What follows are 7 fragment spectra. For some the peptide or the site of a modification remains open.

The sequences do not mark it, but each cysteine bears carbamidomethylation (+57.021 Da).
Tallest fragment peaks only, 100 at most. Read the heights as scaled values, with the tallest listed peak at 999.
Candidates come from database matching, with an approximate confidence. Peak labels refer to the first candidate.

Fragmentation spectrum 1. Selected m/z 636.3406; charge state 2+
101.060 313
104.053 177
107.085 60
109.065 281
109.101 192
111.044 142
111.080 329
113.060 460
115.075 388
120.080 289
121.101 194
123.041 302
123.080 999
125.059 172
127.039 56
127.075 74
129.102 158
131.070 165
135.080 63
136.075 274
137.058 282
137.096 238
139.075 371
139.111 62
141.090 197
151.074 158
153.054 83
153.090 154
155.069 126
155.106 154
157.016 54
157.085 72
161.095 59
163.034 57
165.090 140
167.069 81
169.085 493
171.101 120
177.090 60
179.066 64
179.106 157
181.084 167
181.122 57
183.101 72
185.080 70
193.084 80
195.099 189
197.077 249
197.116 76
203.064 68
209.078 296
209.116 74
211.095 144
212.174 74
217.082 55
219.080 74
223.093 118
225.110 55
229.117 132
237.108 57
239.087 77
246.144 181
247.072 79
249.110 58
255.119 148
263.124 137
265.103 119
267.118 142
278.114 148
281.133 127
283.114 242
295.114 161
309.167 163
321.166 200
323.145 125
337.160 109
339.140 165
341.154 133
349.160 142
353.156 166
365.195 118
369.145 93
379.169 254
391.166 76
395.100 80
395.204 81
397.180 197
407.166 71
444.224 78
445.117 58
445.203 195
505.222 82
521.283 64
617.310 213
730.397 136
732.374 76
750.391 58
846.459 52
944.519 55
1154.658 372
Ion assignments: 136.075: imm. Y, 229.117: y2-NH3, 246.144: y2, 267.118: a2, 295.114: b2, 391.166: b3-NH3, 521.283: b4, 732.374: b6-H2O, 750.391: b6, 846.459: b7-NH3
Candidates, best first:
  [Carbamyl]-HNLLQTLYNI | 0.40
  another sequence or form | 0.60

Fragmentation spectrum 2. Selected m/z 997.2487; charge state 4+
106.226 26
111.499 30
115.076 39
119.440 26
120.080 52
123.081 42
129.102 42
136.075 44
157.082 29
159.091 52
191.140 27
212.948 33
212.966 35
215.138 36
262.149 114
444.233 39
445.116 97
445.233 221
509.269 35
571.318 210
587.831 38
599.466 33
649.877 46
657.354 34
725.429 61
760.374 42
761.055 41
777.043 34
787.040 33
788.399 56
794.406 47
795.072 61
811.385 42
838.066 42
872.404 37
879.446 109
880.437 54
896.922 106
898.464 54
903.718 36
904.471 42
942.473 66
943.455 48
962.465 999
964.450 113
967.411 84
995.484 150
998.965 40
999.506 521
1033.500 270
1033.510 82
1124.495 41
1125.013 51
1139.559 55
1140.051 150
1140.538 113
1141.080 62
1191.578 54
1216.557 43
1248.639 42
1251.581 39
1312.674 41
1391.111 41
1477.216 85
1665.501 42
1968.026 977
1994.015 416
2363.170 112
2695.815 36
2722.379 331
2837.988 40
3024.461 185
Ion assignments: 120.080: b2-NH3^2, 262.149: y2, 725.429: b6, 794.406: b21^3, 879.446: b15^2, 898.464: y8-CH4SO, 962.465: y8, 1033.510: y9, 1477.216: b26^2, 1968.026: b17, 2363.170: b21-H2O, 3024.461: b27
Candidates, best first:
  RVEIQVPK[Crotonyl]PAEAPNCPLPSQTLENSEAPM[Oxidation]SQLQSR | 0.35
  another sequence or form | 0.65

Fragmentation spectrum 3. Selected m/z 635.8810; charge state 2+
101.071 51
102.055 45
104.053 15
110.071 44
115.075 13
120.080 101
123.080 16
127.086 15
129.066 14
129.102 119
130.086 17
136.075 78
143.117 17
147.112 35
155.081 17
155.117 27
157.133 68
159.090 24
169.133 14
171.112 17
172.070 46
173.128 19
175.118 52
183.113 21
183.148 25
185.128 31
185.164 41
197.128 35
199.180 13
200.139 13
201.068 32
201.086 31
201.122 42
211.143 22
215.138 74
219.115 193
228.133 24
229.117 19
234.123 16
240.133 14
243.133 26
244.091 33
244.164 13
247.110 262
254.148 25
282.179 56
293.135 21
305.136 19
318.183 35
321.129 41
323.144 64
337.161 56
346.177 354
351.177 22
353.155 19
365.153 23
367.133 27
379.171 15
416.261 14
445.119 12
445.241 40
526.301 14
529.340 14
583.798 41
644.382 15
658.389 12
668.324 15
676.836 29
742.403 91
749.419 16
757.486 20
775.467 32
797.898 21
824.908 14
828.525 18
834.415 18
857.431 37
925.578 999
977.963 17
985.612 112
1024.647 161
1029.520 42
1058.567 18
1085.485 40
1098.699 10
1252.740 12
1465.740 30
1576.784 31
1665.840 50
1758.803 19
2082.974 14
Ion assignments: 104.053: imm. M, 157.133: AL-CO internal, 169.133: VP-CO internal, 175.118: y1, 183.113: b2-CH4SO, 185.128: AL internal, 197.128: VP internal, 219.115: a2, 240.133: PAA internal, 247.110: b2, 282.179: b3-CH4SO, 318.183: a3, 346.177: b3, 757.486: y6, 828.525: y7, 925.578: y8, 1024.647: y9
Candidates, best first:
  M[Oxidation]VVPAALK[Lactyl]VVR | 0.70
  another sequence or form | 0.30

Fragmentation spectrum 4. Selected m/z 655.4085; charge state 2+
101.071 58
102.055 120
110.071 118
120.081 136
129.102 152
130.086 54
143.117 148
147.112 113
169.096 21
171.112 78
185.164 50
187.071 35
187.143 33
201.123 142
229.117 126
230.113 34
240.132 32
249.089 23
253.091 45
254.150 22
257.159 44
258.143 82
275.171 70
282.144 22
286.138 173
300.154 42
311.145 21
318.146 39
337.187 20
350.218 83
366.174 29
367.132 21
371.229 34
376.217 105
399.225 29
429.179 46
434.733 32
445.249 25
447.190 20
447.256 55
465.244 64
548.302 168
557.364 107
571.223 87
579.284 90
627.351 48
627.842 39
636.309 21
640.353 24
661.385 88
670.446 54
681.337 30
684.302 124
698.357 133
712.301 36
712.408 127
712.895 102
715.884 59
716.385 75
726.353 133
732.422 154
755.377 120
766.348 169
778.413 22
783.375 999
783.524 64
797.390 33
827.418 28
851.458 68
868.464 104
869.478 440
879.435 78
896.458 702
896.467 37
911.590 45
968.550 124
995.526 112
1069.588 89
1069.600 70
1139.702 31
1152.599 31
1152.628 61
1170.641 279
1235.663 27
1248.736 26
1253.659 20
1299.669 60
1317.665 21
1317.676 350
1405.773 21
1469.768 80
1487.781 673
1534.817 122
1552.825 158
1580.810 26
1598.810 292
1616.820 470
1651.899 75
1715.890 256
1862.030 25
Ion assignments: 101.071: imm. Q, 129.102: y1-H2O, 130.086: y1-NH3, 143.117: a2, 147.112: y1, 171.112: b2, 258.143: a3, 286.138: b3, 371.229: a4, 399.225: b4, 557.364: y4, 670.446: y5, 783.524: y6, 911.590: y7, 1139.702: y9
Candidates, best first:
  AVDLQILPK[Lactyl]IK | 0.40
  another sequence or form | 0.60

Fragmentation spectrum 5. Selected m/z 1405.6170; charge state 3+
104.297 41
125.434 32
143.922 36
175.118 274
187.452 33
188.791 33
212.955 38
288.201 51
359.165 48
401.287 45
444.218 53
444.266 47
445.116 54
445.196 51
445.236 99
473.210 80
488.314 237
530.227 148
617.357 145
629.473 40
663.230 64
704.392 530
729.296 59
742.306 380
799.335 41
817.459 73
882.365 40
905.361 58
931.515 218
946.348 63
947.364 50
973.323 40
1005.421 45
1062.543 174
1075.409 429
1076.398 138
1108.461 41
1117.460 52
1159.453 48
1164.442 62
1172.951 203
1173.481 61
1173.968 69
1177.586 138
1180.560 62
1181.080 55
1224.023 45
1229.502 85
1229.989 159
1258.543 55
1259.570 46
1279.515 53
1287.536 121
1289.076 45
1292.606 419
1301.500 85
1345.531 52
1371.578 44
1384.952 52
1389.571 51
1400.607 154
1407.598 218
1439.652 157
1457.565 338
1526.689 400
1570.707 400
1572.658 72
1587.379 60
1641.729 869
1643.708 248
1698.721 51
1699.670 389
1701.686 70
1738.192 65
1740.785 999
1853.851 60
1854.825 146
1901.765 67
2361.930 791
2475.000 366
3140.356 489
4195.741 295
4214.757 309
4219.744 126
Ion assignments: 175.118: y1, 288.201: y2, 359.165: b3, 401.287: y3, 473.210: b4, 488.314: y4, 530.227: b5, 617.357: y5, 704.392: y6, 729.296: b14^2, 742.306: b7, 799.335: b8, 817.459: y7, 882.365: b9-CH4SO, 931.515: y8, 946.348: b9, 1062.543: y9, 1075.409: b10, 1108.461: b20-NH3^2, 1172.951: b21-NH3^2, 1177.586: y10, 1229.502: b22-NH3^2, 1258.543: y21^2, 1287.536: b23^2, 1292.606: y11, 1301.500: b12, 1439.652: y12, 1457.565: b14, 1526.689: y13, 1570.707: b15, 1641.729: y14, 1699.670: b30^2, 1740.785: y15, 1853.851: y16, 2361.930: b21, 2475.000: b22, 3140.356: y27
Candidates, best first:
  SRDNGPDGM[Oxidation]EPEGVIESNW[Dioxidation]NEIVDSFDDMNLSESLLR | 0.80
  another sequence or form | 0.20

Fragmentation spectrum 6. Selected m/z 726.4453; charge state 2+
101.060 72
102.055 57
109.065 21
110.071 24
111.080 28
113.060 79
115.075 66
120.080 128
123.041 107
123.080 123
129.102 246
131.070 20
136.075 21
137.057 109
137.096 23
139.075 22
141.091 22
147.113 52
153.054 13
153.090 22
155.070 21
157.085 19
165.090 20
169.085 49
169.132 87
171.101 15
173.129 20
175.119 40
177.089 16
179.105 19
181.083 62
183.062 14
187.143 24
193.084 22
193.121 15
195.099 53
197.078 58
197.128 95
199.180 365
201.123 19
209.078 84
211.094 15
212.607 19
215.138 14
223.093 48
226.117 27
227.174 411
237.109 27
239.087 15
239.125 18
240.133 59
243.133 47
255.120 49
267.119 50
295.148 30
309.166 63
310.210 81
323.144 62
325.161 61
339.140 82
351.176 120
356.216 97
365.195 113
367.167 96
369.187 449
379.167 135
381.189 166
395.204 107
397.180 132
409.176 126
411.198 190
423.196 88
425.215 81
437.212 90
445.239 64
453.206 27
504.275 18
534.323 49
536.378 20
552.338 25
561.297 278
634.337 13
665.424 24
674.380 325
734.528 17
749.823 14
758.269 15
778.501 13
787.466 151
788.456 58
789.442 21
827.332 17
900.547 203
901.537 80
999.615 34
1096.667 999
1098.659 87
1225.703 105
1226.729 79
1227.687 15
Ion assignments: 102.055: imm. E, 175.119: y1, 199.180: a2, 227.174: b2, 310.210: PVL internal, 356.216: b3, 504.275: y3, 534.323: b5-H2O, 536.378: PVLLL internal, 552.338: b5, 561.297: y4, 665.424: b6, 674.380: y5, 778.501: b7, 787.466: y6, 900.547: y7, 999.615: y8, 1096.667: y9, 1225.703: y10
Candidates, best first:
  LLEPVLLLGK[Lactyl]ER | 0.75
  another sequence or form | 0.25

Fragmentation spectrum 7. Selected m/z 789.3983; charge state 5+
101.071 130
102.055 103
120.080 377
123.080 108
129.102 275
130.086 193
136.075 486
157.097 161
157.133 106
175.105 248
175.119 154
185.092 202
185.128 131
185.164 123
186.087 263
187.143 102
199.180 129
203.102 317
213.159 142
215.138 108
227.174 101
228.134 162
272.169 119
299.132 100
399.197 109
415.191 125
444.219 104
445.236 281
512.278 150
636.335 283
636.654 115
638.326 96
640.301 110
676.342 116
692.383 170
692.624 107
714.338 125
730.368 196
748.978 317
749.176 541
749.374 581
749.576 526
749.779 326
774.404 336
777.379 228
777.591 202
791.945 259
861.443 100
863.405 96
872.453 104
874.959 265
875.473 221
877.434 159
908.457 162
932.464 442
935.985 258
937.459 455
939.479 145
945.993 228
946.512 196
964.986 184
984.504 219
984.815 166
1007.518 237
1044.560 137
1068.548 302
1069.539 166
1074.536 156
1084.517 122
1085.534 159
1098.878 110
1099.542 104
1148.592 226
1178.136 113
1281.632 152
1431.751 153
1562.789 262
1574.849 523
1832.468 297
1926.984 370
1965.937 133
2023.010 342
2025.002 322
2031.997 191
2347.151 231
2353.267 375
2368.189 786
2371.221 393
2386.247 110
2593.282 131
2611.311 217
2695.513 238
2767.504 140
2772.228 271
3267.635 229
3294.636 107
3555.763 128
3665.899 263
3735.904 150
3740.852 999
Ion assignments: 101.071: imm. Q, 102.055: imm. E, 120.080: imm. F, 215.138: y1, 512.278: b14^3, 730.368: y6, 749.779: y34^5, 937.459: y18-H2O^2, 3294.636: b31-H2O
Candidates, best first:
  TPKIRAQPLEDLDGFQELFQTPAGASDSVTVEESAK[Crotonyl] | 0.30
  another sequence or form | 0.70

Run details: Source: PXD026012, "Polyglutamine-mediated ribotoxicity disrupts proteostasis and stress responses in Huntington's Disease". Species in the dataset: Homo sapiens and Mus musculus. Cleavage enzyme: trypsin. Fragments with a clear isotope pattern were recalculated as singly charged ions.